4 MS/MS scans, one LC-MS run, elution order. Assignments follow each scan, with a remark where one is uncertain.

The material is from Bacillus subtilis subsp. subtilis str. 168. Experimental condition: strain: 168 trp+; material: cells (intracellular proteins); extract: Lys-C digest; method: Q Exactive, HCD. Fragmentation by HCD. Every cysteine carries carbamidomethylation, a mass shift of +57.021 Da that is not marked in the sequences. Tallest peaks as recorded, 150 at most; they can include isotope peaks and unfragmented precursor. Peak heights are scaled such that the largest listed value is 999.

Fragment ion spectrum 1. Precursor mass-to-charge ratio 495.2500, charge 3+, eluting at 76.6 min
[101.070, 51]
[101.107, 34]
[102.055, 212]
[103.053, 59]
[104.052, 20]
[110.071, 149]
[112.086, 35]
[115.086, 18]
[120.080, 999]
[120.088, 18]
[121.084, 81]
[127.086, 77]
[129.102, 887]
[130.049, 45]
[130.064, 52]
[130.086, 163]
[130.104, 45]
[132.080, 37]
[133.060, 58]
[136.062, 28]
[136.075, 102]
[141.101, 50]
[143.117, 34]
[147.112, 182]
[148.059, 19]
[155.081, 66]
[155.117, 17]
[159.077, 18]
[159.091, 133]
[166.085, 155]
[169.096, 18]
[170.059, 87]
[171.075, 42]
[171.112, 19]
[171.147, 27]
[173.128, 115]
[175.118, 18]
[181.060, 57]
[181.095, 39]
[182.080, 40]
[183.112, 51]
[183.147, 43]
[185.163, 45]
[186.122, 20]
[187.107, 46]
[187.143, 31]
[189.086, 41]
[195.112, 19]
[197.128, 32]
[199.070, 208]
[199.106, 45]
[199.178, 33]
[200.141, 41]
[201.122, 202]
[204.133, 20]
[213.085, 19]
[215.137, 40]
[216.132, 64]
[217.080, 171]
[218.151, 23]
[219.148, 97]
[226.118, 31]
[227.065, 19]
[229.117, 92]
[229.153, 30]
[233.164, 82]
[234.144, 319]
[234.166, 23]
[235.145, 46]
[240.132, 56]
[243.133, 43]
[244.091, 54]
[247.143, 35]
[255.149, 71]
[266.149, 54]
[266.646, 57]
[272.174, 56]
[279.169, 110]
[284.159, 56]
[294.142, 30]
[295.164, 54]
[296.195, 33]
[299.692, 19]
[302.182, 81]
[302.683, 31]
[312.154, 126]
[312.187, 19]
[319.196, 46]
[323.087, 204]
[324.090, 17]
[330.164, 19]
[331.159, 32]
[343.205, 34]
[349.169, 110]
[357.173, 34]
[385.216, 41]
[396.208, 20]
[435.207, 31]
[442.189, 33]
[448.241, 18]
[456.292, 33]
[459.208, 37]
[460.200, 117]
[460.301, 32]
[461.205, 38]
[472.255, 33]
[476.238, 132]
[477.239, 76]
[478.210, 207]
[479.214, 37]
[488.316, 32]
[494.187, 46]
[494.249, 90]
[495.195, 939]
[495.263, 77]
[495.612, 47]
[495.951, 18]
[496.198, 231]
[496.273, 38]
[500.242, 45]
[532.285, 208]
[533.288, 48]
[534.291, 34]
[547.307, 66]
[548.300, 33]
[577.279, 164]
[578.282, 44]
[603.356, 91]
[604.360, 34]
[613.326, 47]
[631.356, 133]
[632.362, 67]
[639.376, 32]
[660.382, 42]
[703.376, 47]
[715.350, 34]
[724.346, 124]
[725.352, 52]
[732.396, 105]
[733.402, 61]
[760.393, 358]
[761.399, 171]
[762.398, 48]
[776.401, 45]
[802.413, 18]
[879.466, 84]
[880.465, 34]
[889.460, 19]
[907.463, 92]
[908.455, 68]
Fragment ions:
m/z 120.080: immonium F
m/z 129.102: y(1)-H2O
m/z 760.393: b(6)
m/z 234.144: y(2)
m/z 102.055: immonium E
m/z 532.285: b(4)
m/z 478.210: y(4)
m/z 147.112: y(1)
m/z 761.399: b(6) isotope
m/z 577.279: y(5)
m/z 130.086: y(1)-NH3
m/z 166.085: y(3)-H2O 2+
m/z 631.356: b(5)
m/z 724.346: y(6)
m/z 460.200: y(4)-H2O
m/z 349.169: y(3)
m/z 732.396: a(6)
m/z 907.463: b(7)
m/z 603.356: a(5)
m/z 879.466: a(7)
m/z 233.164: a(2)
m/z 121.084: immonium F isotope
m/z 632.362: b(5) isotope
m/z 216.132: y(2)-H2O
m/z 733.402: a(6) isotope
m/z 266.646: b(4) 2+
m/z 725.352: y(6) isotope
m/z 533.288: b(4) isotope
m/z 762.398: b(6) 2nd isotope
m/z 235.145: y(2) isotope
m/z 500.242: int(RDVE)
m/z 578.282: y(5) isotope
m/z 385.216: int(IRD)
m/z 461.205: y(4)-H2O isotope
m/z 479.214: y(4) isotope
m/z 112.086: immonium R-NH3
m/z 101.107: immonium K
m/z 880.465: a(7) isotope
m/z 534.291: b(4) 2nd isotope
m/z 604.360: a(5) isotope
m/z 331.159: y(3)-H2O
m/z 234.166: a(2) isotope
Candidate: FIRDVEFVEDSK [99%]
Molecular formula: C67H102N16O22 | Share of listed intensity explained: 47% | Protein: Small ribosomal subunit protein uS8 (rpsH, P12879) | Species: Bacillus subtilis

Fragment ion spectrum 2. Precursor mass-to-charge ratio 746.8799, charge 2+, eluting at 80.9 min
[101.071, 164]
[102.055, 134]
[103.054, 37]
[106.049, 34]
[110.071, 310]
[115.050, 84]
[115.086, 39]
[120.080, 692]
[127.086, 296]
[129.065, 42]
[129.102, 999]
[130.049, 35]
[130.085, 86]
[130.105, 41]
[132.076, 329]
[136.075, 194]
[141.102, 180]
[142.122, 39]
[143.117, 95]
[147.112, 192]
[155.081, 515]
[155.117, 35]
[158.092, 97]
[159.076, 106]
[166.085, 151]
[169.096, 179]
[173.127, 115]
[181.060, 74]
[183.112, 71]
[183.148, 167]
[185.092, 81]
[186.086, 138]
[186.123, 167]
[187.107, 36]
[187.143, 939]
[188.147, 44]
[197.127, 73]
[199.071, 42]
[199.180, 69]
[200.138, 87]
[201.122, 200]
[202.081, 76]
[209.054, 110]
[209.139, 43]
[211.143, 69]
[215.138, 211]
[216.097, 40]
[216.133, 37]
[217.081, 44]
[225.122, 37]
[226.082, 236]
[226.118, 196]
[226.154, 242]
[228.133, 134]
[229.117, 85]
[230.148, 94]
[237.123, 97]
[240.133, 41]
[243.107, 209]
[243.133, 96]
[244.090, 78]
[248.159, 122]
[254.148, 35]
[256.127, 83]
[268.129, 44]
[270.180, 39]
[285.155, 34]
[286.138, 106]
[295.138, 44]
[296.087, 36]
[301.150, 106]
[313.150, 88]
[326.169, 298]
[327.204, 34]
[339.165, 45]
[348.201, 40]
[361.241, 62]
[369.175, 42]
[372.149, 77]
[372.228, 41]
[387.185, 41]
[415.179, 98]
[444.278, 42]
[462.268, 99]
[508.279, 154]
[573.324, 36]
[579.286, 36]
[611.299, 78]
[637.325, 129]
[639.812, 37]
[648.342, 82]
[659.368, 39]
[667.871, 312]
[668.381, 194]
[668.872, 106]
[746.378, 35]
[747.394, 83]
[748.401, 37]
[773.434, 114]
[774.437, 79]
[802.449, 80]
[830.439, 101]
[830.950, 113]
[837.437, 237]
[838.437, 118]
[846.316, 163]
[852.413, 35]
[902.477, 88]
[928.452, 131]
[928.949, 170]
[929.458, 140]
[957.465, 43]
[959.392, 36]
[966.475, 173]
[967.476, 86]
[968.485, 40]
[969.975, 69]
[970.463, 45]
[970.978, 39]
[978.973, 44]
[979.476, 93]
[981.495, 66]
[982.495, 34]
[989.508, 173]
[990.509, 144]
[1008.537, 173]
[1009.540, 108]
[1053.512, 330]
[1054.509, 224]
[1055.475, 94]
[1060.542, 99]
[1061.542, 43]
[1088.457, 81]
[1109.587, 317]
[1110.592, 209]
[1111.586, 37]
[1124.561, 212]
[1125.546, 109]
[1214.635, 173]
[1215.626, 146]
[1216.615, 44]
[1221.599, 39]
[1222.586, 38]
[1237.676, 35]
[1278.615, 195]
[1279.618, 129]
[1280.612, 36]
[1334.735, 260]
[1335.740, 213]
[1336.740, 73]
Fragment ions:
m/z 129.102: y(1)-H2O
m/z 187.143: a(2)
m/z 1053.512: y(9)
m/z 837.437: y(7)
m/z 1054.509: y(9) isotope
m/z 1124.561: y(10)
m/z 215.138: b(2)
m/z 226.118: int(GPA)
m/z 1278.615: y(12)
m/z 147.112: y(1)
m/z 989.508: y(9)-CH4SO
m/z 966.475: y(8)
m/z 508.279: y(4)
m/z 990.509: y(9)-CH4SO isotope
m/z 102.055: immonium E
m/z 637.325: y(5)
m/z 1279.618: y(12) isotope
m/z 248.159: y(2)
m/z 838.437: y(7) isotope
m/z 773.434: y(7)-CH4SO
m/z 1060.542: y(10)-CH4SO
m/z 230.148: y(2)-H2O
m/z 902.477: y(8)-CH4SO
m/z 313.150: int(GPAS)
m/z 967.476: y(8) isotope
m/z 130.085: y(1)-NH3
m/z 256.127: int(PAS)
m/z 774.437: y(7)-CH4SO isotope
m/z 611.299: y(11) 2+
m/z 197.127: b(2)-H2O
m/z 361.241: y(3)
m/z 188.147: a(2) isotope
m/z 1061.542: y(10)-CH4SO isotope
m/z 444.278: y(4)-CH4SO
m/z 130.105: y(1)-H2O isotope
m/z 968.485: y(8) 2nd isotope
m/z 1221.599: y(11)
m/z 639.812: y(12) 2+
m/z 573.324: y(5)-CH4SO
m/z 1280.612: y(12) 2nd isotope
m/z 254.148: b(3)-H2O
Candidate: TIGPASESIEM(+15.99)LTK [99%]
Molecular formula: C63H109N15O24S | Share of listed intensity explained: 34% | Protein: Pyruvate kinase (pyk, P80885) | Species: Bacillus subtilis

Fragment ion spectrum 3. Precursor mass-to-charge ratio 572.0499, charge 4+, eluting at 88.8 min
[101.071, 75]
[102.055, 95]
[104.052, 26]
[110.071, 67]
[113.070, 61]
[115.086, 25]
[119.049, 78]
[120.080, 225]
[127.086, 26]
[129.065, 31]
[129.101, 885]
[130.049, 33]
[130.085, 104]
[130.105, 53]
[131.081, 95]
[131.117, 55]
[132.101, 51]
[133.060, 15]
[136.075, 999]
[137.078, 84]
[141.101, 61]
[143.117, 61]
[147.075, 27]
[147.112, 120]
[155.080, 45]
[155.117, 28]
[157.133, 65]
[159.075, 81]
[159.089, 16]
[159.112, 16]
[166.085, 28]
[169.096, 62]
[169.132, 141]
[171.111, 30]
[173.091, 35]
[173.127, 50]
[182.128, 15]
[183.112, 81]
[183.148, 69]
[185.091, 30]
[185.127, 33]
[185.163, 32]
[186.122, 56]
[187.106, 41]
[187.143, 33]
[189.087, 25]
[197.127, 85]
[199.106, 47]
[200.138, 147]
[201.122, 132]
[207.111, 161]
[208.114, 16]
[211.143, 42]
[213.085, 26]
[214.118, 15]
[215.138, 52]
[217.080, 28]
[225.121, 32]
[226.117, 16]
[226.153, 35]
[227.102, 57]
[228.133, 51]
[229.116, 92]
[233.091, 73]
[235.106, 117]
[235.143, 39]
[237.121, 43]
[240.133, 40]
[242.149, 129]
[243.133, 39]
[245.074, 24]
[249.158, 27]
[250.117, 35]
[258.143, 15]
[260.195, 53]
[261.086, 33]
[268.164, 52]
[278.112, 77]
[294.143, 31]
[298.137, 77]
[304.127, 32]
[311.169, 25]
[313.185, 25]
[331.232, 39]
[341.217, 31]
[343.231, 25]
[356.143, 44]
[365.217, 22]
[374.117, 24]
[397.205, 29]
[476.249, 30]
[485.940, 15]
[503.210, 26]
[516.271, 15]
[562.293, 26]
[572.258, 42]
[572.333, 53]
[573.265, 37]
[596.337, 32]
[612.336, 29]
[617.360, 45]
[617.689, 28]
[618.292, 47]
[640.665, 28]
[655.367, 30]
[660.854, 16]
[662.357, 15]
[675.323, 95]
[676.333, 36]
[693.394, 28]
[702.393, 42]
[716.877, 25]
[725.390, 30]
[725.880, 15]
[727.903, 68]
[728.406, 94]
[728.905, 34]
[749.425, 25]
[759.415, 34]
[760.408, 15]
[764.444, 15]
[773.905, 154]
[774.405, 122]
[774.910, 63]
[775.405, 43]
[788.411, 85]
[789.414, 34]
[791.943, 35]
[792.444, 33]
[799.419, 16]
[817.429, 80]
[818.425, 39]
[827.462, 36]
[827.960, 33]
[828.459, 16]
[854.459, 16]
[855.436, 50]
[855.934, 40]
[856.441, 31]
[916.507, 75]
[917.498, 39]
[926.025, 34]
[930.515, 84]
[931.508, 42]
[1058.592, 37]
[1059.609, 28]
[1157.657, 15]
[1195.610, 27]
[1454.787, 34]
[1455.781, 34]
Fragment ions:
m/z 136.075: immonium Y
m/z 129.101: y(1)-H2O
m/z 120.080: immonium F
m/z 207.111: a(2)
m/z 773.905: y(14) 2+
m/z 774.405: y(14) 2+ isotope
m/z 147.112: y(1)
m/z 235.106: b(2)
m/z 130.085: y(1)-NH3
m/z 102.055: immonium E
m/z 675.323: y(7)
m/z 788.411: y(8)
m/z 137.078: immonium Y isotope
m/z 817.429: b(7)-H2O
m/z 916.507: y(9)
m/z 101.071: immonium Q
m/z 774.910: y(14) 2+ 2nd isotope
m/z 130.105: y(1)-H2O isotope
m/z 268.164: int(LGP)
m/z 855.436: y(15) 2+
m/z 356.143: int(PEE)
m/z 775.405: y(14) 2+ 3rd isotope
m/z 855.934: y(15) 2+ isotope
m/z 818.425: b(7)-H2O isotope
m/z 173.091: y(3)-H2O 2+
m/z 789.414: y(8) isotope
m/z 596.337: y(11) 2+
m/z 856.441: y(15) 2+ 2nd isotope
m/z 341.217: int(LQV)
m/z 476.249: b(4)
m/z 503.210: int(PEEF)
m/z 313.185: int(ALQ)
m/z 208.114: a(2) isotope
m/z 226.117: int(GPA)
m/z 660.854: y(12) 2+
m/z 258.143: y(2)-H2O
m/z 516.271: y(14) 3+
Candidate: YALQVYPEEFKKLGPASSEK with an M+1 precursor [85%]
Molecular formula: C106H162N24O32 | Share of listed intensity explained: 46% | Protein: Uncharacterized lipoprotein YcdA (ycdA, O34538) | Species: Bacillus subtilis

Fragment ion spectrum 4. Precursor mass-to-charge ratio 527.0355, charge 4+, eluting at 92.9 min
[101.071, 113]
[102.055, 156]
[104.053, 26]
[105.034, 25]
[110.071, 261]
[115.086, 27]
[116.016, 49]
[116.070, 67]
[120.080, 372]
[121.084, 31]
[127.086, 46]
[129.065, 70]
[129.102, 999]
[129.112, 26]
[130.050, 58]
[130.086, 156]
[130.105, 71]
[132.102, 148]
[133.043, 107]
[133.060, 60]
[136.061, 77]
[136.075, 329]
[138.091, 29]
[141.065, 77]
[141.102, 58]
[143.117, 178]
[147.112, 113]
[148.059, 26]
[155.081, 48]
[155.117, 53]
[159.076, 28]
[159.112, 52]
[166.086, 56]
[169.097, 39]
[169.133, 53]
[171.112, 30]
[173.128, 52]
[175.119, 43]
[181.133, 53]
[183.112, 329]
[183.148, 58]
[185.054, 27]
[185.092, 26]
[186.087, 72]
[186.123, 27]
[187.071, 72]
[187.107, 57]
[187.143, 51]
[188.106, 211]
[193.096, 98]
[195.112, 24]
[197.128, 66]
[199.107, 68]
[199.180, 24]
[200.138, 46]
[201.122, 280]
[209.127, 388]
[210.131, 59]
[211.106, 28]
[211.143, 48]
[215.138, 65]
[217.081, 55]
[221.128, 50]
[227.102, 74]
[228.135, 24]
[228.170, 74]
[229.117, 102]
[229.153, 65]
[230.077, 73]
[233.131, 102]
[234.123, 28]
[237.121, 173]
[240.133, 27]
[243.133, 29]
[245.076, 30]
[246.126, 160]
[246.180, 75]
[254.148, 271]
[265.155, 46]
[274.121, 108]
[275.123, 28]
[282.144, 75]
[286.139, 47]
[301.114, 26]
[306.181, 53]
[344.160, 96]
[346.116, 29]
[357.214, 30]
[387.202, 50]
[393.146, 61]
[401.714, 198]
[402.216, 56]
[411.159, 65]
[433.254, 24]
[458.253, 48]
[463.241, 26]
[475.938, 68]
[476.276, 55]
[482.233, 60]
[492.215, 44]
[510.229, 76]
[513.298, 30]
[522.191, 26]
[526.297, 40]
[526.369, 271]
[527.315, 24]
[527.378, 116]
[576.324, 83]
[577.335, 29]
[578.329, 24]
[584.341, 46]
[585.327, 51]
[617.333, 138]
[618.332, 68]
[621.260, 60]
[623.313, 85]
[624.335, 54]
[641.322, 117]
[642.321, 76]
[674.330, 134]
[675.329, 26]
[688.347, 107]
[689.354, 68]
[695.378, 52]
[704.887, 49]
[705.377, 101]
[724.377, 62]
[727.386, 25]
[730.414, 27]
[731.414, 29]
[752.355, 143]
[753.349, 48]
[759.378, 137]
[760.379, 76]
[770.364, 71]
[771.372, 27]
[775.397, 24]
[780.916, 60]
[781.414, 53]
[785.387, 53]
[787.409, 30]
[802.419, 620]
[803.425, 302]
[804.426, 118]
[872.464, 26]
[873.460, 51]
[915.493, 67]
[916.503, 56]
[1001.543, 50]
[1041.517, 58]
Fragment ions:
m/z 129.102: y(1)-H2O
m/z 802.419: y(6)
m/z 803.425: y(6) isotope
m/z 401.714: y(6) 2+
m/z 130.086: y(1)-NH3
m/z 102.055: immonium E
m/z 617.333: b(5)
m/z 804.426: y(6) 2nd isotope
m/z 101.071: immonium Q
m/z 147.112: y(1)
m/z 688.347: y(5)-NH3
m/z 133.043: immonium C(cam)
m/z 233.131: a(2)
m/z 705.377: y(5)
m/z 576.324: y(4)
m/z 689.354: y(5)-NH3 isotope
m/z 618.332: b(5) isotope
m/z 915.493: b(8)
m/z 197.128: b(2)-CH4SO
m/z 916.503: b(8) isotope
m/z 402.216: y(6) 2+ isotope
m/z 785.387: y(6)-NH3
m/z 458.253: b(8) 2+
m/z 731.414: b(6) isotope
m/z 730.414: b(6)
m/z 104.053: immonium M
m/z 463.241: y(3)
m/z 129.112: immonium R
m/z 195.112: b(3) 2+
Candidate: M(+15.99)IKVEIGQCLIPELCRK with an M+2 precursor [80%]